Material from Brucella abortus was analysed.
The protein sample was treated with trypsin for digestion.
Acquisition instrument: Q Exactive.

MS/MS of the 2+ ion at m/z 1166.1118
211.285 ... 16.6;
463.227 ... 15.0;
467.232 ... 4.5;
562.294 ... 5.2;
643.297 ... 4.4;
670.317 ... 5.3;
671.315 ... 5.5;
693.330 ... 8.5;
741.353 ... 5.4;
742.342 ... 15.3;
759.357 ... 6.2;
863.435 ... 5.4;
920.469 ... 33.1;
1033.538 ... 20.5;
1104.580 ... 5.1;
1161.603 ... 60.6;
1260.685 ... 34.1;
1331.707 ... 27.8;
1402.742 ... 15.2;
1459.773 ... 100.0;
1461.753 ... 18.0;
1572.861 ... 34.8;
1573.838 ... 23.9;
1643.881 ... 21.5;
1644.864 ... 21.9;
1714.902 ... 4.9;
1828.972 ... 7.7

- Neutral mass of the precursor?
  2330.209 Da. Working: subtract the proton mass 1.00728 from the m/z, then multiply by 2.

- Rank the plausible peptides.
    VSNTTGGAAIGAAVGALGGLMVGGSSR [secure]

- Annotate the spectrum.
    463.227 y5+
  562.294 y6+
  693.330 y7+
  863.435 y9+
  920.469 y10+
  1033.538 y11+
  1104.580 y12+
  1161.603 y13+
  1260.685 y14+
  1331.707 y15+
  1402.742 y16+
  1459.773 y17+
  1572.861 y18+
  1643.881 y19+
  1714.902 y20+
  1828.972 y22+
  759.357 b9+
  670.317 b8-H2O+
  741.353 b9-H2O+
  742.342 b9-NH3+

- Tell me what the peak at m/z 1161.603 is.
  m/z 1161.603, ion y13+, the last 13 residues (GALGGLMVGGSSR), charge 1+.